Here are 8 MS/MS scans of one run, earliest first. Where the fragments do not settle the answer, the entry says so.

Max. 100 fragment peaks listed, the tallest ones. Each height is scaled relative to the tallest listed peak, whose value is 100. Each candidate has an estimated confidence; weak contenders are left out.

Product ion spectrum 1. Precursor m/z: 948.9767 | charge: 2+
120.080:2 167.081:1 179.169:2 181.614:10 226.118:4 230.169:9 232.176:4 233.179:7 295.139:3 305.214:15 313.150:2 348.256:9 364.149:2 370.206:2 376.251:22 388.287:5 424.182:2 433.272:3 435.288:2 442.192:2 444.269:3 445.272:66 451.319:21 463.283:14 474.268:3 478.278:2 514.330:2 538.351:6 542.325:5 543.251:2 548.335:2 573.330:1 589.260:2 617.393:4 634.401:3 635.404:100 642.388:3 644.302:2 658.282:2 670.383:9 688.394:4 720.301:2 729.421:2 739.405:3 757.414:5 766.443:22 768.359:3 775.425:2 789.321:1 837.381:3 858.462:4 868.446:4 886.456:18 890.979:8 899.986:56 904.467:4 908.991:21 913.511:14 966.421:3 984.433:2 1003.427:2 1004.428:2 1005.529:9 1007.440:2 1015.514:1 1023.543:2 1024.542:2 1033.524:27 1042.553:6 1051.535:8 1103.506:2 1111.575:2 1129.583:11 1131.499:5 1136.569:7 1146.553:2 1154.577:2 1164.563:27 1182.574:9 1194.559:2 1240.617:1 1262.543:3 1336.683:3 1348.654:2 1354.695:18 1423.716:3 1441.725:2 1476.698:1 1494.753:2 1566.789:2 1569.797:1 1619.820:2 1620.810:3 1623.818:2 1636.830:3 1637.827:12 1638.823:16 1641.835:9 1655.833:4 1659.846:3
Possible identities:
#1 (tmtpro)-AS(ph)PQSEFMPSK(tmtpro) (prob. 0.99)
Chemical formula: C68[13C]14H132N15[15N]4O27PS; Calculated mass: 1895.9349 Da; Mass error: +2.1 ppm
Marked peaks: 635.40: y3; 445.27: b2-H3PO4; 899.99: precursor-H3PO4++; 1033.52: b7-H3PO4; 1164.56: b8-H3PO4; 376.25: b1; 766.44: y4; 451.32: y1; 1354.70: y9; 886.46: b6-H3PO4; 305.21: cleaved tag; 913.51: y5; 1129.58: y7; 670.38: b4-H3PO4; 348.26: a1; 1042.55: y6; 538.35: y2; 757.41: b5-H3PO4; 542.33: b3-H3PO4; 1131.50: b7; 226.12: internal PQ; 617.39: y3-H2O; 1262.54: b8; 1336.68: y9-H2O; 768.36: b4; 295.14: internal PQS-H2O; 837.38: b5-H2O; 1423.72: y10-H3PO4; 966.42: b6-H2O; 1024.54: y6-H2O; 1111.58: y7-H2O; 589.26: internal PQSEF; 720.30: internal PQSEFM; 1103.51: a7; 442.19: internal PQSE; 984.43: b6; 1348.65: b10-H3PO4; 313.15: internal PQS; 543.25: b2; 364.15: internal SEF; 120.08: imm(F); 1240.62: y8-NH3

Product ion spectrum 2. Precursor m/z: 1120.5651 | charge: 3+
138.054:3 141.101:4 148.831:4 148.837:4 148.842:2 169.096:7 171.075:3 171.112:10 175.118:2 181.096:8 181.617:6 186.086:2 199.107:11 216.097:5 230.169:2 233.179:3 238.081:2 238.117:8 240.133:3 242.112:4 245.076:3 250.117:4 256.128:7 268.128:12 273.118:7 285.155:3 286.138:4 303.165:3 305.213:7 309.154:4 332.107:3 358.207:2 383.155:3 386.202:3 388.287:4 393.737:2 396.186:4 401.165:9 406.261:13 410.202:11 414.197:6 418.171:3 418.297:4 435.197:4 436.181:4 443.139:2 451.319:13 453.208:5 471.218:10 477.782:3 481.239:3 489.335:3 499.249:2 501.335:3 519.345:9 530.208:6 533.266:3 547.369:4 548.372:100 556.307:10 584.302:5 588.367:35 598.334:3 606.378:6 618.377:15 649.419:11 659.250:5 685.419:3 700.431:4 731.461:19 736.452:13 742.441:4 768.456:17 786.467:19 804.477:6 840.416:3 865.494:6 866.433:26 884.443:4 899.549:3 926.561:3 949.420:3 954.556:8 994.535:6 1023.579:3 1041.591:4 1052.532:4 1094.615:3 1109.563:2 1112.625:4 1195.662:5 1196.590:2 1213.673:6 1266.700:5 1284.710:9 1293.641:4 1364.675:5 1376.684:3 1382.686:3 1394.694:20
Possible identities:
#1 (tmtpro)-TLS(ph)PTPASATAPTSQGIPTSDEESTPK(tmtpro) (prob. 0.70)
#2 (tmtpro)-TLSPT(ph)PASATAPTSQGIPTSDEESTPK(tmtpro) (prob. 0.30)
The site of the modification is ambiguous.
Marked peaks, assuming the first: 548.37: y2; 588.37: b3-H3PO4; 866.43: b5-H2O; 1394.69: y10; 786.47: b5-H3PO4; 736.45: y4; 451.32: y1; 406.26: b1; 268.13: internal PTS-H2O; 199.11: internal PT; 649.42: y3; 471.22: internal PTSQG; 171.11: internal GI; 1284.71: b11-H3PO4; 519.35: b2; 401.17: internal PTSD; 954.56: b7-H3PO4; 181.10: internal PT-H2O; 238.12: internal PAS-H2O; 273.12: internal SQG; 169.10: internal PA; 305.21: cleaved tag; 256.13: internal PAS; 994.54: y6; 865.49: y5; 414.20: internal PTSQ; 1213.67: b10-H3PO4; 530.21: internal PTSDE; 1364.68: b11-H2O; 216.10: internal SQ; 659.25: internal PTSDEE; 584.30: internal PTSQGI; 1112.63: b9-H3PO4; 1293.64: b10-H2O; 141.10: internal PA-CO; 1052.53: b7; 286.14: internal PTS; 884.44: b5; 1041.59: b8-H3PO4; 245.08: internal DE; 1376.68: y10-H2O; 1382.69: b11; 501.34: b2-H2O; 685.42: b4-H3PO4; 386.20: internal SQGI; 332.11: internal SDE; 499.25: internal PASATA; 186.09: internal QG; 1196.59: y8; 1109.56: y7

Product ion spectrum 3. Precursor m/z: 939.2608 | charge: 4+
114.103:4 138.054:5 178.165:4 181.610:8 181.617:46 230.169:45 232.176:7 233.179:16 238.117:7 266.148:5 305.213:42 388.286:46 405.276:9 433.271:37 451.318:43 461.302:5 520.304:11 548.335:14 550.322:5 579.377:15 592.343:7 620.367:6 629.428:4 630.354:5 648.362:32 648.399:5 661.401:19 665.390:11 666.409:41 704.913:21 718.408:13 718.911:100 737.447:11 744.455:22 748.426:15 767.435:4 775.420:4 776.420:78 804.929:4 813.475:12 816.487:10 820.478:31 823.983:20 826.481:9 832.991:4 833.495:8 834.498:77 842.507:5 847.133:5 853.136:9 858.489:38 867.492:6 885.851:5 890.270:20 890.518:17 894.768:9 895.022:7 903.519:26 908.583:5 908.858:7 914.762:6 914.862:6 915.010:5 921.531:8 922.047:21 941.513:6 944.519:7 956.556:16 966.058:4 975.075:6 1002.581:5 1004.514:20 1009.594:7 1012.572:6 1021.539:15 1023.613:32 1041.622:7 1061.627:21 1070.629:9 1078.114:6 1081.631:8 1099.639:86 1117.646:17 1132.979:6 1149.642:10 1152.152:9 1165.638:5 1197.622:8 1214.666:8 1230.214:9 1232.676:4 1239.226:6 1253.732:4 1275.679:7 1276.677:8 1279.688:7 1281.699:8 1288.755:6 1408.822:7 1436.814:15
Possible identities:
#1 (tmtpro)-QSQQPMK(tmtpro)PIS(ph)PVK(tmtpro)DPVS(ph)PASQK(tmtpro) (prob. 0.99)
Chemical formula: C135[13C]28H275N33[15N]8O51P2S; Calculated mass: 3753.0084 Da; Mass error: +1.5 ppm
Marked peaks: 718.91: b7++; 1099.64: y8-H3PO4; 776.42: b4; 834.50: y5; 451.32: y1; 305.21: cleaved tag; 666.41: y3; 858.49: b10-H3PO4++; 433.27: b1; 648.36: b3; 903.52: y6-H3PO4; 744.46: internal PVK(tmtpro)D; 922.05: y12-H3PO4++; 823.98: b9++; 1004.51: b6; 661.40: internal PMK(tmtpro); 956.56: b12-H3PO4++; 579.38: y2; 1436.81: b7; 748.43: a4; 548.34: internal K(tmtpro)D; 520.30: b2; 737.45: y4; 816.49: y5-H2O; 1230.21: b14-H3PO4++; 853.14: b14+++; 405.28: a1; 1197.62: y8; 1214.67: y9-H3PO4; 1408.82: a7; 620.37: a3; 914.76: precursor-H3PO4++++; 630.35: b3-H2O; 1002.58: y7-H3PO4; 550.32: y8-H3PO4++; 648.40: y3-H2O; 915.01: precursor-H3PO4++++ iso1; 767.44: b8++; 629.43: internal PVK(tmtpro)

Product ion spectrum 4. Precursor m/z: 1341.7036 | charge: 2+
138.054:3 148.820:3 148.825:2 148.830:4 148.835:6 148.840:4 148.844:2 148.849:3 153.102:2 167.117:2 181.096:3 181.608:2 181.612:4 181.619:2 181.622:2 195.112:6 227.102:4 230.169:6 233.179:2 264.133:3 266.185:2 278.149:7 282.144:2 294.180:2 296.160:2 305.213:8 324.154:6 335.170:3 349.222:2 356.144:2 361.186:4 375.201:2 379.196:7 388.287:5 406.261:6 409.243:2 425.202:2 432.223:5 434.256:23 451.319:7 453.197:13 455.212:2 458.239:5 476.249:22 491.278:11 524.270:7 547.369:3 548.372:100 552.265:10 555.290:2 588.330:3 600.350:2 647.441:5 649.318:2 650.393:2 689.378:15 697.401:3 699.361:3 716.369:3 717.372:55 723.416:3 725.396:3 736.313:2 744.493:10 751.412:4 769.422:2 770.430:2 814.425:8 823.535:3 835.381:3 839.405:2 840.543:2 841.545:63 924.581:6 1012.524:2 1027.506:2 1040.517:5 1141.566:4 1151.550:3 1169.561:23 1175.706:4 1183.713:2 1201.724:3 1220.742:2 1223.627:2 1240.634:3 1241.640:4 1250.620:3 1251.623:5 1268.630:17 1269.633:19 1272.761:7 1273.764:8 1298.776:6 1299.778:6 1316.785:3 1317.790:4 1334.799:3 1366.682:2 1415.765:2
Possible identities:
#1 (tmtpro)-EGPEPPEEVPPPTT(ph)PPVPK(tmtpro) (prob. 0.95)
Chemical formula: C107[13C]14H191N22[15N]4O39P; Calculated mass: 2681.3850 Da; Mass error: +2.8 ppm
Marked peaks: 548.37: y2; 841.55: y5; 717.37: b4; 1169.56: b8; 434.26: b1; 1269.63: b9 iso1; 1268.63: b9; 689.38: a4; 453.20: internal EPPE; 491.28: b2; 744.49: y4; 552.27: internal PPEEV; 814.43: b5; 305.21: cleaved tag; 451.32: y1; 278.15: internal PPT-H2O; 195.11: internal PP; 324.15: internal PEP; 406.26: a1; 924.58: y6-H3PO4; 647.44: y3; 1040.52: b7; 1251.62: b9-H2O iso1; 1141.57: a8; 1317.79: y10-H3PO4 iso1; 1241.64: a9 iso1; 227.10: internal PE; 1316.79: y10-H3PO4; 1151.55: b8-H2O; 1250.62: b9-H2O; 1240.63: a9; 699.36: b4-H2O; 588.33: b3; 649.32: internal PPEEVP; 294.18: internal VPP; 296.16: internal PPT; 1012.52: a7; 356.14: internal PEE; 167.12: internal PP-CO; 455.21: internal PEEV

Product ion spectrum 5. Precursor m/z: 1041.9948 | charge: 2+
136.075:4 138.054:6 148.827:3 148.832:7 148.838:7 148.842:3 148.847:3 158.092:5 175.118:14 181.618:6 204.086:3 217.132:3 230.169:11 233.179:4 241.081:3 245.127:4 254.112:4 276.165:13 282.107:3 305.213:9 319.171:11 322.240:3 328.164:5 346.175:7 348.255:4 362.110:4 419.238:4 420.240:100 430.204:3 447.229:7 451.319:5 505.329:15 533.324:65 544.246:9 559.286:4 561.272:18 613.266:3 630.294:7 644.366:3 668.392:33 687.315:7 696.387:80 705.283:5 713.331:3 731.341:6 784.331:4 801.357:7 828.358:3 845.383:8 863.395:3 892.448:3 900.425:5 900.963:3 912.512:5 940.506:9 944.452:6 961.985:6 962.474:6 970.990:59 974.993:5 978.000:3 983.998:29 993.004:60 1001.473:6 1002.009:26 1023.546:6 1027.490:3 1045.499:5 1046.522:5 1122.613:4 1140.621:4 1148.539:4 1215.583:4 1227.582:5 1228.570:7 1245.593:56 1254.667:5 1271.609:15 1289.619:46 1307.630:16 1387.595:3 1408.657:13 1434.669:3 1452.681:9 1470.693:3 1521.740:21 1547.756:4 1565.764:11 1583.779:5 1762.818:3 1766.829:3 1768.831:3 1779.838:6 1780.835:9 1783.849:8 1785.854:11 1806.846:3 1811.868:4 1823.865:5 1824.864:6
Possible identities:
#1 (tmtpro)-DLYPFTVNTS(ph)NQGSR (prob. 0.95)
Chemical formula: C81[13C]7H137N22[15N]2O32P; Calculated mass: 2081.9744 Da; Mass error: +0.3 ppm
Marked peaks: 420.24: b1; 696.39: b3; 533.32: b2; 993.00: precursor-H3PO4++; 1289.62: y12-H3PO4; 668.39: a3; 561.27: y5; 505.33: a2; 175.12: y1; 1565.76: y14-H3PO4; 319.17: y3; 305.21: cleaved tag; 544.25: y5-NH3; 1452.68: y13-H3PO4; 940.51: b5; 845.38: y8-H3PO4; 630.29: y6-H3PO4; 447.23: y4; 346.18: internal PFT; 731.34: y7-H3PO4; 944.45: y9-H3PO4; 1023.55: b6-H2O; 328.16: internal PFT-H2O; 1045.50: y10-H3PO4; 158.09: y1-NH3; 912.51: a5; 1254.67: b8; 559.29: internal PFTVN; 1140.62: b7; 245.13: y2-NH3; 136.08: imm(Y); 1122.61: b7-H2O; 430.20: y4-NH3; 1387.60: y12

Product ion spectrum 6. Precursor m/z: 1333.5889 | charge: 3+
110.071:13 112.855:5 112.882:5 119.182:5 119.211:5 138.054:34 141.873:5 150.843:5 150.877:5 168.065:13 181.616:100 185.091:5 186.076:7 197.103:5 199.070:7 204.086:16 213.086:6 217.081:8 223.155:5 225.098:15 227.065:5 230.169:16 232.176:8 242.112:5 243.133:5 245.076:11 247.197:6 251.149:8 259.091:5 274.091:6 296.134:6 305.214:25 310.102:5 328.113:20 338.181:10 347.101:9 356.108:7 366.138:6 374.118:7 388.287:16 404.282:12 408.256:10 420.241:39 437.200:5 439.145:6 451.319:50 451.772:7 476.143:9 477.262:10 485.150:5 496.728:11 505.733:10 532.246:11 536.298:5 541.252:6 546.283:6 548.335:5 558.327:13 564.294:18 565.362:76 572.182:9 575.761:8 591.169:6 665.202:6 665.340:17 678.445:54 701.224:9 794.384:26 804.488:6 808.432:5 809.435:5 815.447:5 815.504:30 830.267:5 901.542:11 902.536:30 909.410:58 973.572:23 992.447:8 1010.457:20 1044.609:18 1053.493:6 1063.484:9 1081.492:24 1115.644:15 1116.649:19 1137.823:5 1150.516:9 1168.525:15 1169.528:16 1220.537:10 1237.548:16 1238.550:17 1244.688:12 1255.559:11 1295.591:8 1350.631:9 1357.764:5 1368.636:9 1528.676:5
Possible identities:
#1 (tmtpro)-DGSTEDTASSLC(cam)GEEDT(ph)EDEELEAAASHLNK(tmtpro) (prob. 0.95)
Chemical formula: C146[13C]14H255N38[15N]4O72PS; Calculated mass: 3997.7393 Da; Mass error: +1.4 ppm
Marked peaks: 565.36: y2; 909.41: b6; 678.45: y3; 451.32: y1; 420.24: b1; 815.50: y4; 902.54: y5; 794.38: b5; 305.21: cleaved tag; 1081.49: b8; 973.57: y6; 1010.46: b7; 1116.65: y8 iso1; 1044.61: y7; 564.29: b3; 1238.55: b10-H2O iso1; 665.34: b4; 1237.55: b10-H2O; 1169.53: b9 iso1; 1115.64: y8; 225.10: internal SH; 1168.53: b9; 110.07: imm(H); 558.33: y8++; 1244.69: y9; 1255.56: b10; 245.08: internal ED; 477.26: b2; 408.26: y4++; 338.18: internal SHL; 476.14: internal C(cam)GEE; 1150.52: b9-H2O; 347.10: internal C(cam)GE; 1350.63: b11-H2O; 1368.64: b11; 1063.48: b8-H2O; 217.08: internal DT; 992.45: b7-H2O; 251.15: internal HL; 356.11: internal EED-H2O; 451.77: y5++; 199.07: internal DT-H2O; 374.12: internal EED; 546.28: b3-H2O; 1053.49: a8; 296.13: internal ASH; 1528.68: b12; 259.09: internal EE; 197.10: internal SH-CO; 548.34: y2-NH3; 223.16: internal HL-CO; 536.30: a3; 1357.76: y10; 808.43: y12++; 227.07: internal ED-H2O; 243.13: internal EL

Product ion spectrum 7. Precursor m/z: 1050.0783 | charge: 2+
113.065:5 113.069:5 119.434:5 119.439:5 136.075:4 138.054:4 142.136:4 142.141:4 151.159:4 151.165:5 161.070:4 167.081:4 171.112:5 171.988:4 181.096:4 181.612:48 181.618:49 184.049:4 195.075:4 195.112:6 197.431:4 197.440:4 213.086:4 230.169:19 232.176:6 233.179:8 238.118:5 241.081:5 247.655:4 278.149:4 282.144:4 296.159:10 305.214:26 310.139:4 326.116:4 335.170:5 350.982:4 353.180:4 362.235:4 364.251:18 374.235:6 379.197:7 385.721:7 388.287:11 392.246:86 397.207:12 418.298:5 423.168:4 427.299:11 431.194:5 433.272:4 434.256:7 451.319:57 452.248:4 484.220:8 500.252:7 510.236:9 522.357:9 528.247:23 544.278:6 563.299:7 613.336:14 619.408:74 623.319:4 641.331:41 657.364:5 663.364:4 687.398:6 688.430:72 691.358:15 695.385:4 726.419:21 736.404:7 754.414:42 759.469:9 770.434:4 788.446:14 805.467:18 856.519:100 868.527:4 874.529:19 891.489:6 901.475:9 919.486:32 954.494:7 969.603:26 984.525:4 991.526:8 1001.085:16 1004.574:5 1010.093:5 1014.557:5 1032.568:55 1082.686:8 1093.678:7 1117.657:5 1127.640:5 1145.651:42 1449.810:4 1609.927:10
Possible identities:
#1 (tmtpro)-SPPTTMLLPAS(ph)PAK(tmtpro) (prob. 0.99)
Chemical formula: C79[13C]14H158N17[15N]4O28PS; Calculated mass: 2098.1395 Da; Mass error: +1.2 ppm
Marked peaks: 856.52: y6-H3PO4; 392.25: b1; 619.41: y3; 688.43: y4-H3PO4; 451.32: y1; 1032.57: b7; 1145.65: b8; 641.33: internal PPTTML; 919.49: b6; 969.60: y7-H3PO4; 305.21: cleaved tag; 528.25: internal PPTTM; 364.25: a1; 805.47: y13-H3PO4++; 1001.09: precursor-H3PO4++; 788.45: b5; 397.21: internal PPTT; 1609.93: y13-H3PO4; 296.16: internal PPT; 901.48: b6-H2O; 759.47: y5-H3PO4; 522.36: y2; 1082.69: y8-H3PO4; 954.49: y6; 687.40: b4; 891.49: a6; 544.28: internal PTTML; 195.11: internal PP; 1004.57: a7; 1117.66: a8; 1127.64: b8-H2O; 431.19: internal PTTM; 657.36: internal PTTMLL; 1014.56: b7-H2O; 278.15: internal PPT-H2O; 770.43: b5-H2O

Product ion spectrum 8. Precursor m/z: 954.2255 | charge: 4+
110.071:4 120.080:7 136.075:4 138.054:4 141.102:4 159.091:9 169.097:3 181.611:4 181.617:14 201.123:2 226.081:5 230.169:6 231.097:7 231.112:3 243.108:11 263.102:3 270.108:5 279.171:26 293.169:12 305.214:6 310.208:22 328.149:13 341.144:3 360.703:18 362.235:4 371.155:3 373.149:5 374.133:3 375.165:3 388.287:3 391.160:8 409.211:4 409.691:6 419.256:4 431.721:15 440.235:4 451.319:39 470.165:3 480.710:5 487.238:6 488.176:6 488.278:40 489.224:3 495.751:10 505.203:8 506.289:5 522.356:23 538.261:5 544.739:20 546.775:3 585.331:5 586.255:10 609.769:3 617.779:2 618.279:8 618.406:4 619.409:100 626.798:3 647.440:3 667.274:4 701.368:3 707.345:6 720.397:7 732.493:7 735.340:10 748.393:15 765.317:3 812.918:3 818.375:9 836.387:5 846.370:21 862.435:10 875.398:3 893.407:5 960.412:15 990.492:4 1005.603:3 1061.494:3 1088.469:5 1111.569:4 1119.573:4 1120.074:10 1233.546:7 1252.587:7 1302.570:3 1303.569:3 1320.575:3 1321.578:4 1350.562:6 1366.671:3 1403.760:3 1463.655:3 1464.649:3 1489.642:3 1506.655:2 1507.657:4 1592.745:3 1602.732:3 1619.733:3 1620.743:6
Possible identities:
#1 (tmtpro)-GGS(ph)PYNQFDIIPGDTLGGHTGPAGDSWLPAK(tmtpro) (prob. 0.99)
Chemical formula: C156[13C]14H256N39[15N]4O54P; Calculated mass: 3812.8697 Da; Mass error: +0.8 ppm
Marked peaks: 619.41: y3; 488.28: b3-H3PO4; 451.32: y1; 522.36: y2; 310.21: y3++; 846.37: b5; 960.41: b6; 748.39: b5-H3PO4; 243.11: internal NQ; 1120.07: y20++ iso1; 862.44: b6-H3PO4; 586.26: b3; 818.38: a5; 159.09: imm(W); 505.20: internal NQFD; 391.16: internal QFD; 732.49: y4; 1252.59: b9-H3PO4; 120.08: imm(F); 305.21: cleaved tag; 1350.56: b9; 270.11: internal PGD; 1088.47: b7; 585.33: b4-H3PO4; 990.49: b7-H3PO4; 1119.57: y20++; 110.07: imm(H); 419.26: b2; 141.10: internal PA-CO; 136.08: imm(Y); 362.24: b1; 765.32: internal PYNQFD; 341.14: internal PAGD; 1005.60: y6; 371.16: internal PGDT; 1464.65: b10 iso1; 263.10: internal FD; 169.10: internal PA; 375.17: internal PYN; 1463.66: b10

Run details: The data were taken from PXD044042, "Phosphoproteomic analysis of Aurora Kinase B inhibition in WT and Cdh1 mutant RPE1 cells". This one is from Homo sapiens. Recorded for this sample: strain: RPE1; material: cells; tmt mix: wild type and Cdh1 mutant, barasertib and untreated. Protease used: trypsin. MS/MS on Orbitrap Eclipse, fragmentation by HCD.